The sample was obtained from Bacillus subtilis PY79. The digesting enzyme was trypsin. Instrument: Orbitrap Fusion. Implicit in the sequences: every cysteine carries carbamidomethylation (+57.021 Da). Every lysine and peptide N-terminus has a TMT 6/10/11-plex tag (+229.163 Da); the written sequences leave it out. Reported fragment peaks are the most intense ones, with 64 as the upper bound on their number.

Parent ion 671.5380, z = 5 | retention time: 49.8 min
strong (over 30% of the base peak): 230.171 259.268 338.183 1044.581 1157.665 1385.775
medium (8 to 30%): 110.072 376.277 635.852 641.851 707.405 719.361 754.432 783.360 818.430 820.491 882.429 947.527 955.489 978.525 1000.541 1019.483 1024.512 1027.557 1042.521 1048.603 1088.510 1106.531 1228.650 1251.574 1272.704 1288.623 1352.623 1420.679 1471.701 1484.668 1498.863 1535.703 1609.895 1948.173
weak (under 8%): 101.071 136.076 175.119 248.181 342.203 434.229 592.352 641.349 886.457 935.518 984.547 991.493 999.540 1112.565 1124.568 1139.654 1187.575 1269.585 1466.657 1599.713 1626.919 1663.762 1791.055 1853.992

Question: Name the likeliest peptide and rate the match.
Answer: {"GM[Oxidation]M[Oxidation]TTVHSYTNDQQILDLPHKDYR": "near certain, 99%"}

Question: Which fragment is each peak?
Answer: y1 at 175.119; y2 at 338.183; y5 at 947.527; y6 at 1044.581; y7 at 1157.665; y8 at 1272.704; y9 at 1385.775; y10 at 1498.863; y11 at 1626.919; b2 at 434.229; b5 at 783.360; b6 at 882.429; b7 at 1019.483; b8 at 1106.531; b9 at 1269.585; b11 at 1484.668; b12 at 1599.713; y6-17 at 1027.557; y7-18 at 1139.654; y11-17 at 1609.895; b5-64 at 719.361; b6-64 at 818.430; b7-64 at 955.489; b8-64 at 1042.521; b8-18 at 1088.510; b9-18 at 1251.574; b10-18 at 1352.623; b11-64 at 1420.679; b11-18 at 1466.657; b12-64 at 1535.703; b13-64 at 1663.762; a7 at 991.493; internal-ILD at 342.203; internal-PHKD at 707.405; immonium Q at 101.071; immonium H at 110.072; immonium Y at 136.076; intact tag at 230.171

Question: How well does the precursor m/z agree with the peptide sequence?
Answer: Theoretical m/z = 671.5390, thus error = -1.5 ppm.

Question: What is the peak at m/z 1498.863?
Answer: The ion y10 accounts for m/z 1498.863: the last 10 residues (ILDLPHKDYR), charge 1+.

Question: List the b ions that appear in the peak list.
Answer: b2, b5, b6, b7, b8, b9, b11 and b12.